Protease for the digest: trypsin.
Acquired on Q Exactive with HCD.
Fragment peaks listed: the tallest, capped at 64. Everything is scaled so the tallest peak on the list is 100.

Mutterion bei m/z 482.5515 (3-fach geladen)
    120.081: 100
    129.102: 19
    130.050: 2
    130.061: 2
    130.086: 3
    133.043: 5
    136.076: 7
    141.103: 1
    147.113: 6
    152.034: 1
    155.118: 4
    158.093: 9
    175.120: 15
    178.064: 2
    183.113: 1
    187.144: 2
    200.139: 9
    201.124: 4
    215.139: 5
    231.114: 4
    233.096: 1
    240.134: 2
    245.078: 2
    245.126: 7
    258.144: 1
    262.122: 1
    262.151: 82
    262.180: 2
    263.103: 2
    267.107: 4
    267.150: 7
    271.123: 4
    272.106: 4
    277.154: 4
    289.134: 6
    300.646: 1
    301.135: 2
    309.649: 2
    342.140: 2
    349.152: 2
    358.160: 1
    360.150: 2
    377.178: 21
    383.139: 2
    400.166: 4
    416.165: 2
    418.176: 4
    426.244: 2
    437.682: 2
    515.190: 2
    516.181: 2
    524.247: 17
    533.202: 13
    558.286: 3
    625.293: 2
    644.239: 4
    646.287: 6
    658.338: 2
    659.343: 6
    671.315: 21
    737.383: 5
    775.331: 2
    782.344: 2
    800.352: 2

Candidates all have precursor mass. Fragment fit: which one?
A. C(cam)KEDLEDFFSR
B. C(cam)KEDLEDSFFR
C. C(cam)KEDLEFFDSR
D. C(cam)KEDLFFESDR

C

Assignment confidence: confident
Peak annotations: 120.08 -> imm(F), 133.04 -> a1, 158.09 -> y1-NH3, 175.12 -> y1, 240.13 -> internal-KE-H2O, 245.08 -> internal-ED, 245.13 -> y2-NH3, 258.14 -> internal-KE, 262.15 -> y2, 263.10 -> internal-FD, 267.11 -> b4++, 271.12 -> b2-H2O, 272.11 -> b2-NH3, 289.13 -> b2, 358.16 -> internal-EDL, 360.15 -> y3-NH3, 377.18 -> y3, 400.17 -> b3-H2O, 418.18 -> b3, 515.19 -> b4-H2O, 516.18 -> b4-NH3, 524.25 -> y4, 533.20 -> b4, 646.29 -> b5, 671.32 -> y5, 775.33 -> b6, 782.34 -> y6-H2O, 800.35 -> y6